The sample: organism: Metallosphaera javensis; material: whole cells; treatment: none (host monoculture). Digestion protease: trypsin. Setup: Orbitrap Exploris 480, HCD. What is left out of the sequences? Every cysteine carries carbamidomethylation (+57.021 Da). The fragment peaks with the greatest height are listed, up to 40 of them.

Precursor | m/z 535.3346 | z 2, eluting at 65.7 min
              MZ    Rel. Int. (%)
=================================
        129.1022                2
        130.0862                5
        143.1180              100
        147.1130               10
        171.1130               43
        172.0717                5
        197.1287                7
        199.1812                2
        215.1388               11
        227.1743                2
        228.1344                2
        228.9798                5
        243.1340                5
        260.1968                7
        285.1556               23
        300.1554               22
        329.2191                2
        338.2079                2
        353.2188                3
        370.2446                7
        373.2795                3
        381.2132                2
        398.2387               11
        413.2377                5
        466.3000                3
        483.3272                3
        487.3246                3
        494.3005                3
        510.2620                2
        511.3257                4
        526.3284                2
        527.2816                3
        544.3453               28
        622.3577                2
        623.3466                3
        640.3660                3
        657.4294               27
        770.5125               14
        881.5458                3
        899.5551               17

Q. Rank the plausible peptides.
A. GIEILGNLIK (very strong, 99%)

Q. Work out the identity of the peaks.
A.
129.10 y1-H2O
130.09 y1-NH3
143.12 a2
147.11 y1
171.11 b2
172.07 internal GN
199.18 internal IL-CO
215.14 internal IE-CO
227.17 internal IL
228.13 internal NL
243.13 internal IE
260.20 y2
285.16 internal LGN
300.16 b3
329.22 y6++
373.28 y3
398.24 internal ILGN
413.24 b4
487.32 y4
526.33 b5
544.35 y5
657.43 y6
770.51 y7
881.55 y8-H2O
899.56 y8

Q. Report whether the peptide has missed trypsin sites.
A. None were missed.

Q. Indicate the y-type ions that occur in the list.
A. y1, y2, y3, y4, y5, y6, y7 and y8.

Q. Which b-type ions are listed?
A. b2, b3, b4 and b5.

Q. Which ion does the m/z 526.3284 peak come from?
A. The annotation at m/z 526.3284 is b5, which stands for the first 5 residues (GIEIL), charge 1+.